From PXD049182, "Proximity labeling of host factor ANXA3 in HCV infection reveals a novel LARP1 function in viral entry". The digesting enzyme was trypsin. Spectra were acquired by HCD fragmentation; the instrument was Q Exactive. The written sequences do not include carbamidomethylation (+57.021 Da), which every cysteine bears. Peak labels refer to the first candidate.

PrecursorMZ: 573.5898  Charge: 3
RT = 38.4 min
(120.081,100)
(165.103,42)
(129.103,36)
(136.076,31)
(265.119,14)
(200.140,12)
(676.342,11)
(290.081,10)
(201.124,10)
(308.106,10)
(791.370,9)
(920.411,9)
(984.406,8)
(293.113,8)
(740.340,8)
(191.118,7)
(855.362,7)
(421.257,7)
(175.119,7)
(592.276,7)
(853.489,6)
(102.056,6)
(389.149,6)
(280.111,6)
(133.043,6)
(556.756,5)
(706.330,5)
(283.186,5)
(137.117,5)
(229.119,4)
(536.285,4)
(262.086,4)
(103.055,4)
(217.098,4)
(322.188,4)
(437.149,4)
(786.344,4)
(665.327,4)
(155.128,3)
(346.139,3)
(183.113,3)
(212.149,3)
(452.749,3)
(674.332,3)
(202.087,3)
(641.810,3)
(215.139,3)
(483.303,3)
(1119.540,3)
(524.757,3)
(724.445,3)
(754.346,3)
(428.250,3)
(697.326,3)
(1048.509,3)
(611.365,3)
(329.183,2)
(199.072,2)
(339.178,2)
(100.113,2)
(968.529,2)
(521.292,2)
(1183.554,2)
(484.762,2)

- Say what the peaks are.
  - y1 +R, 175.119
- y2 +F, 322.188
- y3 +V, 421.257
- y4 +D, 536.285
- y6 +GM(ox), 740.340
- y7 +N(deam), 855.362
- y8 +E, 984.406
- y9(2+) +K, 556.756
- y10 +A, 1183.554
- y10(2+), 592.276
- y11(2+) +V, 641.810
- y12(2+) +E, 706.330
- y13(2+) +C, 786.344
- b2 +FC, 308.106
- b3 +E, 437.149
- y6-CH4SO, 676.342
- y7-CH4SO, 791.370
- y8-CH4SO, 920.411
- y9-CH4SO, 1048.509
- y9-CH4SO(2+), 524.757
- y10-CH4SO, 1119.540
- y12-CH4SO(2+), 674.332
- y12-H2O(2+), 697.326
- y13-CH4SO(2+), 754.346
- a2, 280.111
- internal AKE, 329.183
- internal CEV, 389.149
- internal EVAK, 428.250
- imm E, 102.056
- imm F, 120.081
- imm C(cam), 133.043

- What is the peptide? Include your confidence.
  * FCEVAKEN(deam)GM(ox)DVFR - almost certain

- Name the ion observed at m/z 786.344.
  Ion: y13(2+). m/z: 786.344. Corresponds to the last 13 residues (CEVAKENGMDVFR), charge 2+.

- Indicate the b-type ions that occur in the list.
  b2 and b3.